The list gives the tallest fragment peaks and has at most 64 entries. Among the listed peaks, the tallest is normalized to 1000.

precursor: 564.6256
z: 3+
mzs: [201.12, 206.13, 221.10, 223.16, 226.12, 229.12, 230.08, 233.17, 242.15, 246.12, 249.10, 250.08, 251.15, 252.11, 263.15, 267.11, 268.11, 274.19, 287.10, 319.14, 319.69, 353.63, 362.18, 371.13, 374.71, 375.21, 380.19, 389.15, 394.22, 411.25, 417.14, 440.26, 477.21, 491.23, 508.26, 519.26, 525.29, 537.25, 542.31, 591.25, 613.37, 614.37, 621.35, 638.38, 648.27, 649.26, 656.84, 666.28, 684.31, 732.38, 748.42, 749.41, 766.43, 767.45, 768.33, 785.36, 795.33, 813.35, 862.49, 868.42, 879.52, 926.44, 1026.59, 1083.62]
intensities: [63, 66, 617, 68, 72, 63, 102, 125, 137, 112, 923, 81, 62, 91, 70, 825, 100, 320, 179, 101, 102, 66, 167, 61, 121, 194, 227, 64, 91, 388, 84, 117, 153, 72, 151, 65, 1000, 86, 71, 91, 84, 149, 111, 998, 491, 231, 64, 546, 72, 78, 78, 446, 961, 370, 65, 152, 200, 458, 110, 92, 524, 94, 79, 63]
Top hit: EHIDNGFLQLNHVR, 99%
PTMs: none
Molecular formula: C74H114N24O22
Calculated monoisotopic mass: 1690.8540 Da
Precursor mass error: +0.6 ppm
Explained intensity: 80%
Cleavages seen: 10 of 13
Source protein: Peroxisomal acyl-coenzyme A oxidase 2 (Acox2, P97562)
Location: 248-261
Protein's organism: Rattus norvegicus
Cleavage: one end was not made by the enzyme
Interpreted peaks: y3++ = 206.13, int ID = 229.12, int DN = 230.08, int LQ = 242.15, b2-H2O+ = 249.10, int HI = 251.15, int NH = 252.11, y4++ = 263.15, b2+ = 267.11, y2+ = 274.19, int DNG = 287.10, int NGF = 319.14, y5++ = 319.69, b3-H2O+ = 362.18, y6-NH3++ = 375.21, b3+ = 380.19, y3-NH3+ = 394.22, y3+ = 411.25, y7++ = 440.26, b4-H2O+ = 477.21, y4-NH3+ = 508.26, y4+ = 525.29, y9++ = 542.31, b5-H2O+ = 591.25, y5-NH3+ = 621.35, y5+ = 638.38, b6-H2O+ = 648.27, b6-NH3+ = 649.26, y11++ = 656.84, b6+ = 666.28, y6-NH3+ = 749.41, y6+ = 766.43, a7+ = 785.36, b7-H2O+ = 795.33, b7+ = 813.35, y7-NH3+ = 862.49, y7+ = 879.52, b8+ = 926.44, y8+ = 1026.59, y9+ = 1083.62

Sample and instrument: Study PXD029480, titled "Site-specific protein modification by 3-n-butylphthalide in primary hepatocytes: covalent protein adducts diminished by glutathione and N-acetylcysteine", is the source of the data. The origin of the sample is Rattus norvegicus. The peptides come from proteins digested with trypsin. Instrument: Q Exactive HF-X.